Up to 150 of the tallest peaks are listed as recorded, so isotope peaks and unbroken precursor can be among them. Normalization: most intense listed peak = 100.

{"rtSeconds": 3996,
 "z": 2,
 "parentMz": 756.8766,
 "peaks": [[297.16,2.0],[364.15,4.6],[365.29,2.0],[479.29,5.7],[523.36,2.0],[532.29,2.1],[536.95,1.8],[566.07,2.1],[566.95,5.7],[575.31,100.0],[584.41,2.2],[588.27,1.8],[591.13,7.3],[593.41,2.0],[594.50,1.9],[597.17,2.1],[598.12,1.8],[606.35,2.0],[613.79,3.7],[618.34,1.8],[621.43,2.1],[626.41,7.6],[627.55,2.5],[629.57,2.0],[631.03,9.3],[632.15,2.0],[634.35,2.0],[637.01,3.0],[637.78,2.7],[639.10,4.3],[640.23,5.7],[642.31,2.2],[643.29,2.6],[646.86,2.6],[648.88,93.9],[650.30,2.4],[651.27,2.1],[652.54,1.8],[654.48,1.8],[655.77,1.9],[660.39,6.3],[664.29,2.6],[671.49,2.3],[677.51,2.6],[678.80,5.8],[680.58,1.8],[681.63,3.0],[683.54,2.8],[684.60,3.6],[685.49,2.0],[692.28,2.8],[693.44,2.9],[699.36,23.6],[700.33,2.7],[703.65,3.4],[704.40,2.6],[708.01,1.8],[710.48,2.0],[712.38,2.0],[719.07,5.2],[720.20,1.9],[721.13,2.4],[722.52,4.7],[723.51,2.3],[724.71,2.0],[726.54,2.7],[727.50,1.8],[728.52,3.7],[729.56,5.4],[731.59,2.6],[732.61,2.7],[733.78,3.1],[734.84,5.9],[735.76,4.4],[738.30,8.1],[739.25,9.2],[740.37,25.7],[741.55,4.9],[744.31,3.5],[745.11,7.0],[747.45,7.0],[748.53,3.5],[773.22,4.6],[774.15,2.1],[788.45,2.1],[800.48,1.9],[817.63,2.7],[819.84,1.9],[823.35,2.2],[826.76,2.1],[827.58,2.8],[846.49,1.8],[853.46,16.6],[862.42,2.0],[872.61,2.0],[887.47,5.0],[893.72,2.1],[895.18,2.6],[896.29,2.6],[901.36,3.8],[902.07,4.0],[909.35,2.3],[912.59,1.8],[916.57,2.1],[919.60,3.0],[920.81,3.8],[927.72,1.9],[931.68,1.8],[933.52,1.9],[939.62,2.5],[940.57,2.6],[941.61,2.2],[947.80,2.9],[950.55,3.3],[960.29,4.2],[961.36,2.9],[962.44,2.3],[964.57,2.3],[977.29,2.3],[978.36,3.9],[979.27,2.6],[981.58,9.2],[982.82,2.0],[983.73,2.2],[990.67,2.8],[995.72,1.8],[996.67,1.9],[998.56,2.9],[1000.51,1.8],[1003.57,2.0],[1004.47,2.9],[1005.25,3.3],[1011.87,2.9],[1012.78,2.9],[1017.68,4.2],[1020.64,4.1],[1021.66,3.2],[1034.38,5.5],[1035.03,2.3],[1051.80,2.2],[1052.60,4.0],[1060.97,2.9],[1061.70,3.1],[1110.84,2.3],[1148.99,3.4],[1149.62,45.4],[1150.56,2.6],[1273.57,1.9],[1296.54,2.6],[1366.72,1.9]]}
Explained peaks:
- 479.29: y4
- 626.41: y5 +F
- 740.37: y6 +N
- 853.46: y7 +I
- 981.58: y8 +Q
- 1052.60: y9 +A
- 1149.62: y10 +P
- 575.31: y10++
- 648.88: y11++ +F
- 364.15: b3 +SEF
- 532.29: b5 +PA
- 660.39: b6 +Q
- 887.47: b8 +IN
- 1366.72: b12
- 642.31: b6-H2O
- 643.29: b6-NH3
- 627.55: y5 isotope
- 741.55: y6 isotope
- 1150.56: y10 isotope
Proposed peptides: {"SEFPAQINFNFAK": 0.99}
Precursor mass error: -1.5 ppm
Share of listed intensity explained: 46%
Cleavages seen: 9 of 12
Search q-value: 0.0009
Neutral mass: 1511.739 Da
Stretches of unproven order: S1-E2, N10-A12

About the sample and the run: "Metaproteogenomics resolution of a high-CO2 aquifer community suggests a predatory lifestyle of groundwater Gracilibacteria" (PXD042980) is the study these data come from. Filter protein extraction (SDS, sonication, TCA precipitation), SDS-PAGE with ten gel slices per lane, in-gel trypsin digestion; C18 nanoLC (82 min gradient) on LTQ Orbitrap Elite, CID top 20 DDA. Enzyme used for proteolysis: trypsin. Spectra were acquired by CID fragmentation; the instrument was LTQ Orbitrap Elite. Fragments were measured at unit resolution, so match them within 0.5 m/z.